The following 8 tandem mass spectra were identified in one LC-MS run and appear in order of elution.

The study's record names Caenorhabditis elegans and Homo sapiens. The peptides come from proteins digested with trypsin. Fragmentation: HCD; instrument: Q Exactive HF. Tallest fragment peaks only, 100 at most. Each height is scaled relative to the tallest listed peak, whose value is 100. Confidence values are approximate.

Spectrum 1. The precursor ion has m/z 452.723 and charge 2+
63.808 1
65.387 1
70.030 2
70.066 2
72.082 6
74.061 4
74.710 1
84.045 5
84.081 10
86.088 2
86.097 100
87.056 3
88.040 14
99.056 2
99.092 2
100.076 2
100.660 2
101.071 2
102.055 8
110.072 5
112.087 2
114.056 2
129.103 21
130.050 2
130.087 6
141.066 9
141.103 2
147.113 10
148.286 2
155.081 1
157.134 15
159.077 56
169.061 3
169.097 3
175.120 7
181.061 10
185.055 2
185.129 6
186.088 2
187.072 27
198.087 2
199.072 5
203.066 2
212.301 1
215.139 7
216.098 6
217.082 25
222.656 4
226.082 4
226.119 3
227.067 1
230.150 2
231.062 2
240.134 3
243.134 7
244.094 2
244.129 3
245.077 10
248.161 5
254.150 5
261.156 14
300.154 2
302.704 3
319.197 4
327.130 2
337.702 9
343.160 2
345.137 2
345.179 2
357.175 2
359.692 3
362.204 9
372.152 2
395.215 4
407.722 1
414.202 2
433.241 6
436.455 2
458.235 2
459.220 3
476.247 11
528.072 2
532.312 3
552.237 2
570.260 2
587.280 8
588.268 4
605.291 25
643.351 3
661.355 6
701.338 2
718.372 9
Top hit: DAIENTNK
Certainty: 0.99
What each peak is:
- 147.113: y1
- 261.156: y2
- 362.204: y3
- 476.247: y4
- 605.291: y5
- 718.372: y6
- 359.692: y6++
- 187.072: b2
- 300.154: b3
- 129.103: y1-H2O
- 130.087: y1-NH3
- 244.129: y2-NH3
- 345.179: y3-NH3
- 458.235: y4-H2O
- 459.220: y4-NH3
- 587.280: y5-H2O
- 588.268: y5-NH3
- 169.061: b2-H2O
- 88.040: a1
- 159.077: a2
- 157.134: internal AI-CO
- 185.129: internal AI
- 198.087: internal NT-H2O
- 215.139: internal IE-CO
- 216.098: internal NT
- 226.082: internal EN-H2O
- 243.134: internal IE
- 244.094: internal EN
- 357.175: internal IEN
- 74.061: imm T
- 84.045: imm E-H2O
- 84.081: imm K-NH3
- 86.097: imm L/I
- 87.056: imm N
- 102.055: imm E

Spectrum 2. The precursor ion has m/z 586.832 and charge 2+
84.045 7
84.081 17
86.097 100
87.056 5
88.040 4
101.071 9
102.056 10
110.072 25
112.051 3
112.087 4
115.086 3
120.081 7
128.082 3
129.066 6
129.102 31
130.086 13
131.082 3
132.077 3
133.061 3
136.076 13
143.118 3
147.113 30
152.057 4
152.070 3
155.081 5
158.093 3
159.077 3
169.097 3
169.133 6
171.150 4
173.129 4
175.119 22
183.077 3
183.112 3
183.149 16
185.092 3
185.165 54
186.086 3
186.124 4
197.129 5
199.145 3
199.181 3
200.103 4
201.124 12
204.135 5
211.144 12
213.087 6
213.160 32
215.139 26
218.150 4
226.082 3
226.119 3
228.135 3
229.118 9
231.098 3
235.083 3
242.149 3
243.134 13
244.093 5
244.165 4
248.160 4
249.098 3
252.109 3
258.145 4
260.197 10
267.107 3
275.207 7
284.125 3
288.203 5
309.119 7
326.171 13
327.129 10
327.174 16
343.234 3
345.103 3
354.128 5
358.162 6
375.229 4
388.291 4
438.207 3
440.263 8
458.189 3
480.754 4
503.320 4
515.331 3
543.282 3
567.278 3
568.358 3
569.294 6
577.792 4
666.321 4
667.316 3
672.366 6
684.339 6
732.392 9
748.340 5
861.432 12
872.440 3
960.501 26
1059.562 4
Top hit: LVVENDDLKK
Certainty: 0.99
What each peak is:
- 147.113: y1
- 275.207: y2
- 388.291: y3
- 503.320: y4
- 732.392: y6
- 861.432: y7
- 960.501: y8
- 480.754: y8++
- 1059.562: y9
- 213.160: b2
- 129.102: y1-H2O
- 130.086: y1-NH3
- 185.165: a2
- 345.103: internal NDD
- 458.189: internal VEND
- 84.045: imm E-H2O
- 84.081: imm K-NH3
- 86.097: imm L/I
- 87.056: imm N
- 88.040: imm D
- 102.056: imm E

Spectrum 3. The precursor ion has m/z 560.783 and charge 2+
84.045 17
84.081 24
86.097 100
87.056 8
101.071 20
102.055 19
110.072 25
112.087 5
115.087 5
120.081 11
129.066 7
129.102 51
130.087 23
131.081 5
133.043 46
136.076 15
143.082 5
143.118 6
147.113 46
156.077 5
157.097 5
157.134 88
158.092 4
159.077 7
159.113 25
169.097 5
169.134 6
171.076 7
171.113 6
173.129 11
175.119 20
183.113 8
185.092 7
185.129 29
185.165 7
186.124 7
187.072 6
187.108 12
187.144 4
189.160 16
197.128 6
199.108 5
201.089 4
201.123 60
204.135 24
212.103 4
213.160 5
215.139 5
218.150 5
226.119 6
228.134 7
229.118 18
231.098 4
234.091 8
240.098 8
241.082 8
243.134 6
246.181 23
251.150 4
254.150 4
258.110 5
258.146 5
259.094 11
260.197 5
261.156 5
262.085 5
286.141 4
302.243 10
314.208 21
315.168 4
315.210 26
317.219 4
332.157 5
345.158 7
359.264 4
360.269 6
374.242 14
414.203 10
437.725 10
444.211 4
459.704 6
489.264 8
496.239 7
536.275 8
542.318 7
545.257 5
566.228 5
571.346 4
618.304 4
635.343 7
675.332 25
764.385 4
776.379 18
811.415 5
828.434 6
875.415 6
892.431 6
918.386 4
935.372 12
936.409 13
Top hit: VEQEVEM(+15.99)LK
Certainty: 0.95
Also possible: VEQELEM(+15.99)VK (0.05)
What each peak is for the first candidate:
- 147.113: y1
- 260.197: y2
- 536.275: y4
- 635.343: y5
- 764.385: y6
- 229.118: b2
- 129.102: y1-H2O
- 130.087: y1-NH3
- 571.346: y5-CH4SO
- 875.415: y7-NH3
- 437.725: y7-H2O++
- 201.123: a2
- 84.045: imm E-H2O
- 84.081: imm K-NH3
- 86.097: imm L/I
- 101.071: imm Q
- 102.055: imm E

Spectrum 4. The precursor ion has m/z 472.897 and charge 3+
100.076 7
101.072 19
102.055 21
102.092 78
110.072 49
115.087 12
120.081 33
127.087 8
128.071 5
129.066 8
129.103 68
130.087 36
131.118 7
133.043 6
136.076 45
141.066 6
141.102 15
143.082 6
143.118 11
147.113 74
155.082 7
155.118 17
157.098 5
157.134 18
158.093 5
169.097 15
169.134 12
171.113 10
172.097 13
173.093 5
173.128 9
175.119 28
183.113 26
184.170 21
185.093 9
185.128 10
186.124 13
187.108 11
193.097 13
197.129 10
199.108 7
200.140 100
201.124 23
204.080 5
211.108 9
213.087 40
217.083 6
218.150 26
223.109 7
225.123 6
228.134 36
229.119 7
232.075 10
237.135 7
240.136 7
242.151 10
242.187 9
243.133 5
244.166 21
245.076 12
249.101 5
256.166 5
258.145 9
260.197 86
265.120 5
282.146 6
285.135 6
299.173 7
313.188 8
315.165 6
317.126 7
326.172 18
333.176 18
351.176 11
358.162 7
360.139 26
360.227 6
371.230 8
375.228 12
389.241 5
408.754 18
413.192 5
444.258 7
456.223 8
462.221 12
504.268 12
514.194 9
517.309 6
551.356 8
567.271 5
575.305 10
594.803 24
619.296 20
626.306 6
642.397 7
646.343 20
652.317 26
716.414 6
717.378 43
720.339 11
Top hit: NVHFQATDDELK
Certainty: 0.99
What each peak is:
- 147.113: y1
- 260.197: y2
- 389.241: y3
- 504.268: y4
- 619.296: y5
- 720.339: y6
- 351.176: b3
- 626.306: b5
- 129.103: y1-H2O
- 130.087: y1-NH3
- 242.187: y2-H2O
- 371.230: y3-H2O
- 186.124: a2
- 358.162: internal DEL
- 413.192: internal HFQ
- 101.072: imm Q
- 102.055: imm E
- 110.072: imm H
- 120.081: imm F
Further peaks fit a co-eluting peptide: NLAALEDAK/2 at m/z 472.76, with y2 218.150, b2 228.134, b3 299.173, y3 333.176, y4 462.221, y5 575.305, y6 646.343, y7 717.378

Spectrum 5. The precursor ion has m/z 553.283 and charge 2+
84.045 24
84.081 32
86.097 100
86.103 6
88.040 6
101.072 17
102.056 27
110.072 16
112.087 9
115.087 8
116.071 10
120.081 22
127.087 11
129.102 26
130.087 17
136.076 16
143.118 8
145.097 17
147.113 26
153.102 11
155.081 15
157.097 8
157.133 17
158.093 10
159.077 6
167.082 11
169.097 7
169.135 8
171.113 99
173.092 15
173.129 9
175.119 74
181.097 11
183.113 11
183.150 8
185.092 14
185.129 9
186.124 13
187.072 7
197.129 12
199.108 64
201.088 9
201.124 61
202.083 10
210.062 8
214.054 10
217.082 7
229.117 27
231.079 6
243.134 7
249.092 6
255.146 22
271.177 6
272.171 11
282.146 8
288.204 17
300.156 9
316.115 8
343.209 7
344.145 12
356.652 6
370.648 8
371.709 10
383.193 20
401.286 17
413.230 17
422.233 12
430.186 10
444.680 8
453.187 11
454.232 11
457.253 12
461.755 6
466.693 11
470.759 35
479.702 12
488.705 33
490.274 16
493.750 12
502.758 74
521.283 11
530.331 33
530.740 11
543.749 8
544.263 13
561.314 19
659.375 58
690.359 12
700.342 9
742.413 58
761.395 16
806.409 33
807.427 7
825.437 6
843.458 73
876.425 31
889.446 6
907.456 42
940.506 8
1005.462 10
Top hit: TPTM(+15.99)EELLR
Certainty: 0.99
What each peak is:
- 175.119: y1
- 288.204: y2
- 401.286: y3
- 530.331: y4
- 659.375: y5
- 806.409: y6
- 907.456: y7
- 454.232: y7++
- 502.758: y8++
- 199.108: b2
- 300.156: b3
- 158.093: y1-NH3
- 271.177: y2-NH3
- 742.413: y6-CH4SO
- 843.458: y7-CH4SO
- 889.446: y7-H2O
- 422.233: y7-CH4SO++
- 940.506: y8-CH4SO
- 470.759: y8-CH4SO++
- 493.750: y8-H2O++
- 181.097: b2-H2O
- 282.146: b3-H2O
- 383.193: b4-CH4SO
- 171.113: a2
- 521.283: parent-CH4SO++
- 84.045: imm E-H2O
- 86.097: imm L/I
- 102.056: imm E
- 112.087: imm R-NH3

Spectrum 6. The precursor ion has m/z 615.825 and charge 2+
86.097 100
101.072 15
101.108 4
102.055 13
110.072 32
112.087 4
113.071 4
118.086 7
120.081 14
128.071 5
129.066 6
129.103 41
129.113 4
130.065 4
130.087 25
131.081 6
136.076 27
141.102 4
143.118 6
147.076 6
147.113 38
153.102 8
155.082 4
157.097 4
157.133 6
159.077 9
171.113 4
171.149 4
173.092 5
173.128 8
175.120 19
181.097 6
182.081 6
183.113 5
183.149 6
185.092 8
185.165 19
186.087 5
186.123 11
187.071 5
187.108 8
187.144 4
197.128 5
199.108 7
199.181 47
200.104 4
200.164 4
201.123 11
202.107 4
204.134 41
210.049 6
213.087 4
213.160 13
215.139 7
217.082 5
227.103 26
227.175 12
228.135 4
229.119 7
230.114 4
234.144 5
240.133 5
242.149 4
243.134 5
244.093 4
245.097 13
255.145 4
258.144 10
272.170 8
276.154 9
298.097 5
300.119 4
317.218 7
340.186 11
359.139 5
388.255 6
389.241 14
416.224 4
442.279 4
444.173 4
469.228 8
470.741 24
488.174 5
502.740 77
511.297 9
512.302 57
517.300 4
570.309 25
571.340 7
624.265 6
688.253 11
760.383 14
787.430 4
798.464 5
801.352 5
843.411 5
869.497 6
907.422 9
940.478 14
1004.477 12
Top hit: LLPM(+15.99)NEEAIGK
Certainty: 0.99
What each peak is:
- 147.113: y1
- 204.134: y2
- 317.218: y3
- 388.255: y4
- 517.300: y5
- 760.383: y7
- 907.422: y8
- 1004.477: y9
- 502.740: y9++
- 227.175: b2
- 129.103: y1-H2O
- 130.087: y1-NH3
- 186.123: y2-H2O
- 187.108: y2-NH3
- 940.478: y9-CH4SO
- 470.741: y9-CH4SO++
- 199.181: a2
- 242.149: internal AIG
- 359.139: internal PM(+15.99)N
- 444.173: internal NEEA
- 86.097: imm L/I
- 101.108: imm K
- 102.055: imm E

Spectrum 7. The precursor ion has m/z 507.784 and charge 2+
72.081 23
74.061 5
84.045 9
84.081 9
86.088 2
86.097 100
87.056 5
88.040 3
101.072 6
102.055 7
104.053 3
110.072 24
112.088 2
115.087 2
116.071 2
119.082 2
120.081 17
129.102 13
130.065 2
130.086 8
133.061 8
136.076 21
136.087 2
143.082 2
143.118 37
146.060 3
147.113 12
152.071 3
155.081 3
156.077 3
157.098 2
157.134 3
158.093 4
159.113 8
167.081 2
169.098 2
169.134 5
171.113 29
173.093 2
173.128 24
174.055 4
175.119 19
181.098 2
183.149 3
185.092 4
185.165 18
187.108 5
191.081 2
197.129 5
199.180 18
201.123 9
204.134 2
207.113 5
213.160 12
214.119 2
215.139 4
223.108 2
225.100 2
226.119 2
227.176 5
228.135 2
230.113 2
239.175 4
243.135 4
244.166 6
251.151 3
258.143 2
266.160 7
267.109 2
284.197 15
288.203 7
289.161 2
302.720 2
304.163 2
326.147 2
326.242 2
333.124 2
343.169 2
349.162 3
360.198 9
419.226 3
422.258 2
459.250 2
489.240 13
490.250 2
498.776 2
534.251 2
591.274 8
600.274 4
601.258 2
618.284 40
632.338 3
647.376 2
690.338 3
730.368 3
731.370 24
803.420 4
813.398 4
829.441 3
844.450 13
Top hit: GILIEEANR
Certainty: 0.99
What each peak is:
- 175.119: y1
- 289.161: y2
- 360.198: y3
- 489.240: y4
- 618.284: y5
- 731.370: y6
- 844.450: y7
- 171.113: b2
- 284.197: b3
- 158.093: y1-NH3
- 343.169: y3-NH3
- 600.274: y5-H2O
- 601.258: y5-NH3
- 143.118: a2
- 498.776: parent-H2O++
- 199.180: internal IL-CO
- 215.139: internal IE-CO
- 227.176: internal IL
- 243.135: internal IE
- 84.045: imm E-H2O
- 86.097: imm L/I
- 87.056: imm N
- 102.055: imm E
- 112.088: imm R-NH3

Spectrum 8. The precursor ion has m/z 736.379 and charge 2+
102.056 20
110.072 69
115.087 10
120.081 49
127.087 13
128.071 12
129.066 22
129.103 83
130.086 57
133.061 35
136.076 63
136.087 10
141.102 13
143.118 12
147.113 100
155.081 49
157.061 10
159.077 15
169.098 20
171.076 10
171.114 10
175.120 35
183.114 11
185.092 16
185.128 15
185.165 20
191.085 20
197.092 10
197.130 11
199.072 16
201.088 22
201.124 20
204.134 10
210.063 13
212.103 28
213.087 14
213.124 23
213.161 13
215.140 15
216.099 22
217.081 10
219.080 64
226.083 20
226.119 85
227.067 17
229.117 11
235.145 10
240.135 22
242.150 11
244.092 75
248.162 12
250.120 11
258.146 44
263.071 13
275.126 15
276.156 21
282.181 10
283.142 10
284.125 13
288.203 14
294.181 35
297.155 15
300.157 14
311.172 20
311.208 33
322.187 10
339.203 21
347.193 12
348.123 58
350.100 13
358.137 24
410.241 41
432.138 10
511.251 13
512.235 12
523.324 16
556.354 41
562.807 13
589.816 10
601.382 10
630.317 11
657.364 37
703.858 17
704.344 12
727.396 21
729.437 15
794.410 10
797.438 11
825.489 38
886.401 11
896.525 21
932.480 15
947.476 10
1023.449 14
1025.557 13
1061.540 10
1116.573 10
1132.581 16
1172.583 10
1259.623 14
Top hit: M(+15.99)AEVEAPTAPAIQK
Certainty: 0.99
What each peak is:
- 147.113: y1
- 556.354: y5
- 825.489: y8
- 896.525: y9
- 1025.557: y10
- 219.080: b2
- 348.123: b3
- 129.103: y1-H2O
- 130.086: y1-NH3
- 258.146: y2-NH3
- 155.081: b2-CH4SO
- 284.125: b3-CH4SO
- 512.235: b5-CH4SO
- 191.085: a2
- 240.135: internal APA
- 282.181: internal PAI
- 300.157: internal AEV
- 410.241: internal PAIQ
- 102.056: imm E